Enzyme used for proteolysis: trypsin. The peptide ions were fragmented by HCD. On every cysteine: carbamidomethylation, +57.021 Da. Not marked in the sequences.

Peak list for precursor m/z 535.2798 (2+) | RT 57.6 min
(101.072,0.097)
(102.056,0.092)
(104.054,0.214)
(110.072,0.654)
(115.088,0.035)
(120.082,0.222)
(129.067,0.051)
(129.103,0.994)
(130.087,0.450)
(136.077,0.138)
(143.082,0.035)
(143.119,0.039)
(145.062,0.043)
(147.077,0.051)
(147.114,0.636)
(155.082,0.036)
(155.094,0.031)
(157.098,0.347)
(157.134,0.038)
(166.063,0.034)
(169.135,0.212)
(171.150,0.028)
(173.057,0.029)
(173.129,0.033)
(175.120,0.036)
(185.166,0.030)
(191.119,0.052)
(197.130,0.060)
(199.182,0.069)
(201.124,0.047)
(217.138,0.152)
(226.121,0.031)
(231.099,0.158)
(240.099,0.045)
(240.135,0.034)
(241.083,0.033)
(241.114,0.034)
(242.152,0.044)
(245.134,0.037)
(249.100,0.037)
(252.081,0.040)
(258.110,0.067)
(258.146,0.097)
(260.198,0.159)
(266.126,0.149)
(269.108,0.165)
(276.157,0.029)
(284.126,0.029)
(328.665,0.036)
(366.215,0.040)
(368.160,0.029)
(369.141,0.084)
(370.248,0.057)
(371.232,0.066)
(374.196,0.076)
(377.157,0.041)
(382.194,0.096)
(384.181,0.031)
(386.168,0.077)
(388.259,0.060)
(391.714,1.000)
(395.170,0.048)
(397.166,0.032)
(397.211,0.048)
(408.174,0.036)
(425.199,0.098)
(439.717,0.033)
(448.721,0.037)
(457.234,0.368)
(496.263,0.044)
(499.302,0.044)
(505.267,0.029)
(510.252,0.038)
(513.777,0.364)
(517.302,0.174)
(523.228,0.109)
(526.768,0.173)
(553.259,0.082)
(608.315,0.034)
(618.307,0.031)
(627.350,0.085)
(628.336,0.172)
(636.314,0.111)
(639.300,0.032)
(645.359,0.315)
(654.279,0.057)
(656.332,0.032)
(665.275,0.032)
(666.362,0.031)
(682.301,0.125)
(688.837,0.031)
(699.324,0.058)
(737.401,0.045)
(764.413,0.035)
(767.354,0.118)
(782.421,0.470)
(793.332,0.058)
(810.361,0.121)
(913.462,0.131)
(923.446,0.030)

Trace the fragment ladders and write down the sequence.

For precursor m/z 535.2798 and charge 2+: neutral mass 1068.545 Da.

y ions, from the C-terminus, starting at water plus a proton (19.018):
y1 147.114: +128.096 = K
y2 260.198: +113.084 = L/I
y3 388.259: +128.061 = Q
y4 517.302: +129.043 = E
y5 645.359: +128.057 = Q
y6 782.421: +137.062 = H
y7 913.462: +131.041 = M
Last y ion to whole peptide (MH+): 156.09 = a gap that may be R, or G + V (this step gives no order)

Starting from a proton (1.007), the b series reads from the N-terminus:
b(n) 157.098: +156.091 = a gap that may be R, or G + V (this step gives no order)
b(n) 425.199: +268.101 = a gap that may be H + M (this step gives no order)
b(n) 553.259: +128.060 = Q
b(n) 682.301: +129.042 = E
b(n) 810.361: +128.060 = Q
b(n) 923.446: +113.085 = L/I
Step from the last b ion to MH+ less water: 128.10 = K

Result: {156.091}MHQEQLK, incomplete where a mass is shown. Any L could be I.

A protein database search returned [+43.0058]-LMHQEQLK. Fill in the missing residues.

[+43.0058]-L accounts for the 156.091 gap (calc. 156.090).
Its calculated mass is 1068.539 Da, and the precursor gives 1068.545.

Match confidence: 0.99
Ions assigned: imm Q at 101.072, imm E at 102.056, imm M at 104.054, imm H at 110.072, a(1) at 129.103, y(1)-NH3 at 130.087, y(1) at 147.114, b(1) at 157.098, int. QE-H2O at 240.099, int. MH-CO at 241.114, int. QL at 242.152, int. QE at 258.110, y(2) at 260.198, int. HQ at 266.126, int. MH at 269.108, int. QEQ-H2O at 368.160, y(3)-H2O at 370.248, y(3)-NH3 at 371.232, int. HQE-H2O at 377.157, int. QEQ at 386.168, y(3) at 388.259, y(6)++ at 391.714, int. HQE at 395.170, int. MHQ at 397.166, b(3) at 425.199, y(7)-NH3++ at 448.721, y(7)++ at 457.234, y(4) at 517.302, int. HQEQ at 523.228, parent-NH3++ at 526.768, b(4) at 553.259, y(5)-H2O at 627.350, y(5)-NH3 at 628.336, y(5) at 645.359, b(5)-NH3 at 665.275, b(5) at 682.301, y(6)-H2O at 764.413, y(6) at 782.421, b(6)-NH3 at 793.332, b(6) at 810.361, y(7) at 913.462, b(7) at 923.446